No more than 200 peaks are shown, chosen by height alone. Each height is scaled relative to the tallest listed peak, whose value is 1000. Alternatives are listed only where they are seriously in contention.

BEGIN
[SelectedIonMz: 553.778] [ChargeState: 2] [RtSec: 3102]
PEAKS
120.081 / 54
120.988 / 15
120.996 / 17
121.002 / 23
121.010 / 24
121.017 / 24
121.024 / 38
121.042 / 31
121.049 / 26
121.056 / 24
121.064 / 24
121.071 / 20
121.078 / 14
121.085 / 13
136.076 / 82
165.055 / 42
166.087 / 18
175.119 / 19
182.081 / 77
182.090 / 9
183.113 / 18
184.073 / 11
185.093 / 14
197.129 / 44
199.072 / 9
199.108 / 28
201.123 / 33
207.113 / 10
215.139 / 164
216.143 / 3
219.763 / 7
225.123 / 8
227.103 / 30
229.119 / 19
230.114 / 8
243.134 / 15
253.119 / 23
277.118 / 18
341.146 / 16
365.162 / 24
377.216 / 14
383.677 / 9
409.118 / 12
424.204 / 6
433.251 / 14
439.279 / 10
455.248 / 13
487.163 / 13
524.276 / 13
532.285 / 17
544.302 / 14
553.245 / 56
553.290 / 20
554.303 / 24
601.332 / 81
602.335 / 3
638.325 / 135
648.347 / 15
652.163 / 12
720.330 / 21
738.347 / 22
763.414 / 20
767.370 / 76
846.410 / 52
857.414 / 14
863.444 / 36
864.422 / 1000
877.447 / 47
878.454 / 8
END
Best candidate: EIPENFTTR (confidence 99%)
PTMs: none
Molecular formula: C48H75N13O17
Monoisotopic mass: 1105.5404 Da
Share of listed intensity explained: 56%
Backbone bonds with an ion: 5 of 8
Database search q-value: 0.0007
Protein match: DNA mismatch repair protein Msh6 (MSH6, P52701)
Location: 980-988
Measured neutral mass: 1105.541 Da
Order taken from the database: E1-I2, N5-F6
What each peak is: 175.119 = y1 +R; 377.216 = y3 +TT; 638.325 = y5 +NF; 767.370 = y6 +E; 864.422 = y7 +P; 243.134 = b2 +EI; 846.410 = y7-H2O; 424.204 = y7-NH3 2+; 225.123 = b2-H2O; 215.139 = a2; 199.108 = internal PE-CO; 227.103 = internal PE; 341.146 = internal PEN; 120.081 = imm(F); 216.143 = a2 M+1

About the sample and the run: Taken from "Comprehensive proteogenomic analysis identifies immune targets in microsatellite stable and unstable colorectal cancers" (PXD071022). Sample species: Homo sapiens. Experimental condition: material: primary tumor tissue (colon); clinical group: colorectal adenocarcinoma; extract: HLA class I peptides (W6/32 immunoprecipitation). The samples were not digested with a protease. The peptides were measured on Orbitrap Ascend.